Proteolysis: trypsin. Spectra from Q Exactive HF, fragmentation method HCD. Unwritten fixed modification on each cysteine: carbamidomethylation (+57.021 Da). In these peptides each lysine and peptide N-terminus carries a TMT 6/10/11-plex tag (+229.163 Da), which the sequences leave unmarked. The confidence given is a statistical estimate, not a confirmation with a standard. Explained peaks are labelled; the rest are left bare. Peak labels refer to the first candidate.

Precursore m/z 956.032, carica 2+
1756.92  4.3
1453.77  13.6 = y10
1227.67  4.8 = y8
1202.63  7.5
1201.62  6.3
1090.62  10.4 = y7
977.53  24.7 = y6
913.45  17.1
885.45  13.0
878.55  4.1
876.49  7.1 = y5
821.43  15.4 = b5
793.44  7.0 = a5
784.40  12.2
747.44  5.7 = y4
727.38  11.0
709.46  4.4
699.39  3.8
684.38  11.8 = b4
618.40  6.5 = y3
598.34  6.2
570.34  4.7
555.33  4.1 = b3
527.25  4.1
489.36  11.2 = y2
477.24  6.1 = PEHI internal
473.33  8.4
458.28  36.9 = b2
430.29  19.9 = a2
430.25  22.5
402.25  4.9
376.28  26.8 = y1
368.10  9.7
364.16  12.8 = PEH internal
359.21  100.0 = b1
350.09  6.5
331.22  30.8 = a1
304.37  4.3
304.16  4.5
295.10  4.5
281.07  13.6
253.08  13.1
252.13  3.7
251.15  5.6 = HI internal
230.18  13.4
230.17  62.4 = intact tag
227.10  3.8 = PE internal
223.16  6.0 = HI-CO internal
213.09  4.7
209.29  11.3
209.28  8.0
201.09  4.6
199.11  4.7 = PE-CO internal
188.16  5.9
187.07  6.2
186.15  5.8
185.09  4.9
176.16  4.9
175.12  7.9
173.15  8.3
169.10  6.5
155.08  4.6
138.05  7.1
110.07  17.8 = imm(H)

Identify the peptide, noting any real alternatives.
EVPEHITEEELK
Confidence: 99%

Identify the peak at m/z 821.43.
At m/z 821.43: b5, corresponding to the first 5 residues (EVPEH), charge 1+.

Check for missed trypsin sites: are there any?
Zero missed sites.

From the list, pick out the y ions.
y1, y2, y3, y4, y5, y6, y7, y8 and y10.